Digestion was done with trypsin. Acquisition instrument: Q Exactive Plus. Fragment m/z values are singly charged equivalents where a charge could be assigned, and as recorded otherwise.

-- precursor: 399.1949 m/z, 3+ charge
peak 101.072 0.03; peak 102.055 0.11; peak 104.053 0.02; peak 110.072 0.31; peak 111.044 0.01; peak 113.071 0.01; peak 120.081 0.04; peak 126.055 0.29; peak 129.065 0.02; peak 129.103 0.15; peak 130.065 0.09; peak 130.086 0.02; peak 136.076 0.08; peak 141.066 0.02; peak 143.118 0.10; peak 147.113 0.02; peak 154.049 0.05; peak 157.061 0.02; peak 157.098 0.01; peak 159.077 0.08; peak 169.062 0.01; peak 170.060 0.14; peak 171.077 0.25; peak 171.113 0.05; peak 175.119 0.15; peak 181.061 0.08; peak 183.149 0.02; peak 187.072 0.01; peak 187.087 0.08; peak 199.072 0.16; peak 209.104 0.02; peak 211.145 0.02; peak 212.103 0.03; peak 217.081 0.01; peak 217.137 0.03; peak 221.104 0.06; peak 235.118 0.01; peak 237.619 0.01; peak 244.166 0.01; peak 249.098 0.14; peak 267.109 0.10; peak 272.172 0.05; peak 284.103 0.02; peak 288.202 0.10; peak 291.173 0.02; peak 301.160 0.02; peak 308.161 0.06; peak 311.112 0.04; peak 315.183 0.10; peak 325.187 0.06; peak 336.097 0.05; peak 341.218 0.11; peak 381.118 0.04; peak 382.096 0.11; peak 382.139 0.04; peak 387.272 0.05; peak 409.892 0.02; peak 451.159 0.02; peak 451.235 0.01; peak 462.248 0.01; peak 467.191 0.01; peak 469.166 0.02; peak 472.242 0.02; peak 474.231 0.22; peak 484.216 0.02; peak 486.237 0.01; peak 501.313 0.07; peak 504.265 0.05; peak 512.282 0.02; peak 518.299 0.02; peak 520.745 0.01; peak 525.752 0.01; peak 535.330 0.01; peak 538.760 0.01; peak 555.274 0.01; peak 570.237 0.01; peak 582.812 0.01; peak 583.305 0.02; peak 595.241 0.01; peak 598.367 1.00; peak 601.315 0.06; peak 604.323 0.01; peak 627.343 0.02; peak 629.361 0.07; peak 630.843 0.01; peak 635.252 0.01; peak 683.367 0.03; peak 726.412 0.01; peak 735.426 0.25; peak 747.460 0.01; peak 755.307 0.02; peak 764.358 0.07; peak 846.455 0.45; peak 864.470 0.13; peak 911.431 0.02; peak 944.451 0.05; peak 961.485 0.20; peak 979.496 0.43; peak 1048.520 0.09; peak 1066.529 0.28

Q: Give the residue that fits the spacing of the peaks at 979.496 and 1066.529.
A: Between the peaks lies a gap of 87.033, matching serine (S), for which the residue mass is 87.032.

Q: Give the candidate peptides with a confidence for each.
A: ESDEHPNVIR (prob. 99%)

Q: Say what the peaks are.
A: 175.12 = y1, 288.20 = y2, 387.27 = y3, 501.31 = y4, 598.37 = y5, 735.43 = y6, 864.47 = y7, 979.50 = y8, 1066.53 = y9, 217.08 = b2, 291.17 = y5-NH3 2+, 846.46 = y7-H2O, 961.49 = y8-H2O, 1048.52 = y9-H2O, 199.07 = b2-H2O, 102.06 = a1, 212.10 = internal PN, 235.12 = internal HP, 249.10 = internal EH-H2O, 267.11 = internal EH, 469.17 = internal SDEH, 110.07 = imm(H)

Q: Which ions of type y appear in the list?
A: y1, y2, y3, y4, y5, y6, y7, y8 and y9.